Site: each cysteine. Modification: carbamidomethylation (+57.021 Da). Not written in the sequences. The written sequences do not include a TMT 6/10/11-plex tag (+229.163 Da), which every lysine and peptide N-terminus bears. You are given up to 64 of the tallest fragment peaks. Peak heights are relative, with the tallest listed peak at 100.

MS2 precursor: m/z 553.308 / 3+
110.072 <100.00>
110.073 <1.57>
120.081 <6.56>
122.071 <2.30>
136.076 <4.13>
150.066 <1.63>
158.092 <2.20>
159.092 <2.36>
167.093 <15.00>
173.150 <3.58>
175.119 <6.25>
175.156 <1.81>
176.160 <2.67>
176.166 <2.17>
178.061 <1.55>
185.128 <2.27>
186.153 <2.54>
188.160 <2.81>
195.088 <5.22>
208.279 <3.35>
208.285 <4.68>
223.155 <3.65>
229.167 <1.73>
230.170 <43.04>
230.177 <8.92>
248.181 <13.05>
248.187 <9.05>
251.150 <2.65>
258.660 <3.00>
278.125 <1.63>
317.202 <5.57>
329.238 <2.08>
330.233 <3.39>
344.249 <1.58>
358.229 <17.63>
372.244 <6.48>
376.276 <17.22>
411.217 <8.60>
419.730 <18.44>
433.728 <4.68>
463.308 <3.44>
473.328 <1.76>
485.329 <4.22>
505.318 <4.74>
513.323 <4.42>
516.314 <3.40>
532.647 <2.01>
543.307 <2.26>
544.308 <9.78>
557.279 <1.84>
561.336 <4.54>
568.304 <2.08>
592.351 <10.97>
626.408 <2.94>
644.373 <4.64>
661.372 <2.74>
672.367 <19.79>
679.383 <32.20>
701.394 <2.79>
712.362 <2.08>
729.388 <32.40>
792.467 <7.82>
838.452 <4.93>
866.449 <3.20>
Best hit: QWQGHISSEK
Confidence: almost certain, 99%
PTMs: only the fixed ones
Calculated mass: 1656.8989 Da
Explained intensity: 69%
Cleavages seen: 9 of 9
Protein: Zinc finger CCCH domain-containing protein 7A (ZC3H7A, Q8IWR0)
Protein positions: 871-880
Taxon: Homo sapiens
Observed mass: 1656.902 Da
Order not fixed by the main ion series: none
Fragment ions:
  110.072 imm H
  159.092 imm W
  167.093 internal GH-CO
  195.088 internal GH
  223.155 internal HI-CO
  230.170 whole tag
  251.150 internal HI
  330.233 a1
  358.229 b1
  376.276 y1
  433.728 b5++
  505.318 y2
  516.314 a2
  544.308 b2
  592.351 y3
  644.373 a3
  661.372 y4-H2O
  672.367 b3
  679.383 y4
  701.394 a4
  712.362 b4-NH3
  729.388 b4
  792.467 y5
  838.452 a5
  866.449 b5

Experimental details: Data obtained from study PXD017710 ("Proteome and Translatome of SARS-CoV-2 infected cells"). Species sampled: Homo sapiens. Sample details: run type: fraction series; material: cells; fraction: 8. enzyme=trypsin. Measured on Q Exactive HF (HCD).